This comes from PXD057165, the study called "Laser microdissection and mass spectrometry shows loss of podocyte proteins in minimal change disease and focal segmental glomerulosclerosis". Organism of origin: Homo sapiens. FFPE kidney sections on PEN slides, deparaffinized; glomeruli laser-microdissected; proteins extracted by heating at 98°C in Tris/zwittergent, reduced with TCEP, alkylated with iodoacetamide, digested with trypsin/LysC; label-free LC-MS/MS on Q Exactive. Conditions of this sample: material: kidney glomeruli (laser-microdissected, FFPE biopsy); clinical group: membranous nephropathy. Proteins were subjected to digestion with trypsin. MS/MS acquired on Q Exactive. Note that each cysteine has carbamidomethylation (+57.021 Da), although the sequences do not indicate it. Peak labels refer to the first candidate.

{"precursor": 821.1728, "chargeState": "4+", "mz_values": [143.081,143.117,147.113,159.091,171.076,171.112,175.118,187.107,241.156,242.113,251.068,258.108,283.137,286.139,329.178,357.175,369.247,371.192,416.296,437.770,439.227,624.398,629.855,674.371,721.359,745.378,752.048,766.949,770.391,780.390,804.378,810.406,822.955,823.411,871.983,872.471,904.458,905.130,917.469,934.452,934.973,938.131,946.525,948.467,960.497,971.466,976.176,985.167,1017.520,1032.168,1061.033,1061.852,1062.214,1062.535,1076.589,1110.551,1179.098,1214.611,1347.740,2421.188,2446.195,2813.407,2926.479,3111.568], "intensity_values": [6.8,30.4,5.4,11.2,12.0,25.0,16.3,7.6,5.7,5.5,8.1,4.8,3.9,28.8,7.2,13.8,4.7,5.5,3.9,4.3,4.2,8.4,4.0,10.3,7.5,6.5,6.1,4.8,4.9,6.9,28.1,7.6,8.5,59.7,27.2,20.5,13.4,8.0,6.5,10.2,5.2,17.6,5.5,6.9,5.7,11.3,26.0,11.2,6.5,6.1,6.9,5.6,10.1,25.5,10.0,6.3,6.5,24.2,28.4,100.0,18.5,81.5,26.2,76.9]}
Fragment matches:
m/z 175.118: y1 +R
m/z 416.296: y3 +KL
m/z 437.770: y7^2
m/z 1076.589: y9 +SD
m/z 1347.740: y12 +SAL
m/z 674.371: y12^2
m/z 871.983: y16^2
m/z 904.458: y25^3
m/z 938.131: y26^3 +T
m/z 3111.568: y29 +DAL
m/z 171.112: b2 +VA
m/z 286.139: b3 +D
m/z 357.175: b4 +A
m/z 143.117: a2
m/z 329.178: a4
m/z 258.108: int. ADA
m/z 283.137: int. PNA
m/z 371.192: int. ADAL
First choice: VADALTNAVAHVDDM[Oxidation]PNALSALSDLHAHKLR (90%)
Molecular formula: C140H229N43O46S | Precursor error: -0.1 ppm | Share of listed intensity explained: 33% | Species: Homo sapiens